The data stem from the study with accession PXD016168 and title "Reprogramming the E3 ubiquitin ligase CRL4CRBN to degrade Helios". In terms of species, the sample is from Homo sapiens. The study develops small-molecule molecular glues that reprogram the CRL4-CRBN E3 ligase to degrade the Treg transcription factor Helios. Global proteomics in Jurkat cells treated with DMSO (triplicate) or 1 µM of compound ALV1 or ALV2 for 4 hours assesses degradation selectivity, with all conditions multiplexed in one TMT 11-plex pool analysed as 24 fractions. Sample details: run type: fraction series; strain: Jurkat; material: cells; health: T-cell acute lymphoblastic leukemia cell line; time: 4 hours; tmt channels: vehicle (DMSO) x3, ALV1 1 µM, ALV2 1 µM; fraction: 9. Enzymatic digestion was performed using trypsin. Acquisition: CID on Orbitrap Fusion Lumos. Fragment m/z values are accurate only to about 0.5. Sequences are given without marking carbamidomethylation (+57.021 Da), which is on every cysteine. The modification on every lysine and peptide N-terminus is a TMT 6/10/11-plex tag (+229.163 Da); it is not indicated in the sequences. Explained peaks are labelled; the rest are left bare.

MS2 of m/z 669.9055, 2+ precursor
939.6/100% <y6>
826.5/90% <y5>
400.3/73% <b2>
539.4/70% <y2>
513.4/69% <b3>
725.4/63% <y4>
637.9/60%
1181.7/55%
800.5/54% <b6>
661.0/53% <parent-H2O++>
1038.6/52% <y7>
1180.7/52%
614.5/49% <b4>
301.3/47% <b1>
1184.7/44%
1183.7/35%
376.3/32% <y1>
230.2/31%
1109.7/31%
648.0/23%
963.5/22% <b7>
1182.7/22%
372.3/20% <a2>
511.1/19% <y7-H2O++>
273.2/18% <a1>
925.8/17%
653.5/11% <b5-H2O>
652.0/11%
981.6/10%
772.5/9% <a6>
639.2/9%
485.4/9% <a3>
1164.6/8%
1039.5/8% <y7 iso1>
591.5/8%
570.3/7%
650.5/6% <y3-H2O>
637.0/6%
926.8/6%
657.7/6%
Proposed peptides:
  AVLTGEYK (prob. 99%)
Elemental formula: C56[13C]8H105N11[15N]2O17
Bonds covered: 6 of 7
Residues whose order the peaks leave open: G5-E6